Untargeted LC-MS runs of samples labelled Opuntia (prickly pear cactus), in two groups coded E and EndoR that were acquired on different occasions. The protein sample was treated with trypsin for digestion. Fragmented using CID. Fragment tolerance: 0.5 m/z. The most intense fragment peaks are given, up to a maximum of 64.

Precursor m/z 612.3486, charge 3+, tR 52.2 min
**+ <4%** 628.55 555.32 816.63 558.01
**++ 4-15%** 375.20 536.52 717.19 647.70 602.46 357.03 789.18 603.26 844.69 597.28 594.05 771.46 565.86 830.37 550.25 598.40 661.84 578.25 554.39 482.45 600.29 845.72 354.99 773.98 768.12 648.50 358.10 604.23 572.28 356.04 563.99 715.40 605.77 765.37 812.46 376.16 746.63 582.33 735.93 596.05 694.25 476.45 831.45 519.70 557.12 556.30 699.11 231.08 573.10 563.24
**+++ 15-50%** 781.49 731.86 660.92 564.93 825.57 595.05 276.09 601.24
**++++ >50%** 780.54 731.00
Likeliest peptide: FKVPYELKDDQVLIK
How sure: near certain
Runners-up: none found
PTMs: none; Formula: C87H139N19O24; Calculated monoisotopic mass: 1834.0240 Da; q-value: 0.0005; Neutral mass: 1834.024 Da
Peak annotations: 276.09 b2; 357.03 b3-H2O; 375.20 b3; 376.16 b3 isotope; 536.52 y9++; 600.29 y5; 601.24 y10++; 715.40 y6; 731.00 y12++; 780.54 y13++; 830.37 y7; 831.45 y7 isotope; 844.69 y14++